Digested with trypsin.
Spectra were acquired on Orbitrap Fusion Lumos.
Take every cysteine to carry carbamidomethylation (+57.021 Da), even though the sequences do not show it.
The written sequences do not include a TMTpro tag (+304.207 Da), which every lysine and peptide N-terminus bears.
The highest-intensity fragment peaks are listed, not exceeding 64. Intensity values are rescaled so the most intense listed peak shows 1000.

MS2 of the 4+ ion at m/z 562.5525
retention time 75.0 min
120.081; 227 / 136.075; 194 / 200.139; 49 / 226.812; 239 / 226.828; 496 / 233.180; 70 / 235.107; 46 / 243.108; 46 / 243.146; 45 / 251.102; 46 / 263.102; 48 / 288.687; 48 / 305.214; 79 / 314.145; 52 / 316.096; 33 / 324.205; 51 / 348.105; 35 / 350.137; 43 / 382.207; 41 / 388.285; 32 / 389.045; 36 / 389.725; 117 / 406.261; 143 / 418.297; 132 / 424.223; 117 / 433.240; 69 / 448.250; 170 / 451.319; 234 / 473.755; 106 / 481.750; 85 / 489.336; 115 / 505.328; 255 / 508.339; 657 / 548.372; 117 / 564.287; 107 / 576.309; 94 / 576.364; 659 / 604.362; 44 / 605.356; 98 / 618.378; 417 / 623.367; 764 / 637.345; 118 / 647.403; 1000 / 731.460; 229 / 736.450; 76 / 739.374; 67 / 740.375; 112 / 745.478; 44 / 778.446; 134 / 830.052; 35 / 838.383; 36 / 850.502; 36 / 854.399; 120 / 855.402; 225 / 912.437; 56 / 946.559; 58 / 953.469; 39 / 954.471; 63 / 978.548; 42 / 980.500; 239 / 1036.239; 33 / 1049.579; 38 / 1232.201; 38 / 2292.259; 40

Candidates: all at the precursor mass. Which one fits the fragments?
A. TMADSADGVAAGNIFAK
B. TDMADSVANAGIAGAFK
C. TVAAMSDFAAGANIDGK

Option C.

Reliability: 99%
Fragment matches: F immonium at 120.081, int DF-CO at 235.107, int GAN at 243.108, int DF at 263.102, cleaved tag at 305.214, int AGAN at 314.145, b1 at 406.261, y1 at 451.319, b2 at 505.328, y2 at 508.339, a3 at 548.372, b3 at 576.364, y3-H2O at 605.356, y3 at 623.367, b4 at 647.403, y4 at 736.450, b5 at 778.446, y7 at 978.548, b7 at 980.500, y8 at 1049.579
Likely co-fragmented peptide: LAELVDYQSVSR, charge 3, m/z 561.98; its peaks: y4 at 448.250, b2 at 489.336, y5 at 576.309, b3 at 618.378, b4 at 731.460, y6 at 739.374, y7 at 854.399, y8 at 953.469